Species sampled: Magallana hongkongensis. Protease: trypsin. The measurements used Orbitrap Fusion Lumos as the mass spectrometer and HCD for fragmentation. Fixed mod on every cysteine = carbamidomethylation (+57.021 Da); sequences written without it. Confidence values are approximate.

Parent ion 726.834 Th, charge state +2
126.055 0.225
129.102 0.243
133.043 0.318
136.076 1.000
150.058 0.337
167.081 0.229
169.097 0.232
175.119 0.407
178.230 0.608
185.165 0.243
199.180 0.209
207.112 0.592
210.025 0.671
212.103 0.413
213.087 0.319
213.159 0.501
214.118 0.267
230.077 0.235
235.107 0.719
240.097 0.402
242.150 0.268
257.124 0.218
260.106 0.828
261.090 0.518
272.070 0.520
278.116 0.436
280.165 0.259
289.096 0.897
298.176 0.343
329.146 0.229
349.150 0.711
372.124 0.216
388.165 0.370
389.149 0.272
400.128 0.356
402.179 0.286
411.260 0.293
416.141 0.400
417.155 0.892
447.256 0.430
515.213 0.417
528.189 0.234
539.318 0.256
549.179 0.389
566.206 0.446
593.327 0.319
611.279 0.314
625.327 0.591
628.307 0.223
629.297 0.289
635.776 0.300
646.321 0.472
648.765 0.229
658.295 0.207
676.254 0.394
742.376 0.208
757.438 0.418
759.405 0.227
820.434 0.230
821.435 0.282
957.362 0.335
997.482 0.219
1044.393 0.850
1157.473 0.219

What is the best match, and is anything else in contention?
{"YANPSLLQCQQM": "secure, 99%"}

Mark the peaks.
133.043 immonium C(cam); 136.076 immonium Y; 150.058 y1; 207.112 a2; 235.107 b2; 260.106 y2-H2O; 261.090 y2-NH3; 278.116 y2; 280.165 int PSL-H2O; 298.176 int PSL; 349.150 b3; 388.165 y3-H2O; 389.149 y3-NH3; 402.179 int LQC; 411.260 int PSLL; 417.155 int QCQ; 539.318 int PSLLQ; 549.179 y4-NH3; 566.206 y4; 628.307 b6-H2O; 629.297 b6-NH3; 646.321 b6; 742.376 b7-NH3; 759.405 b7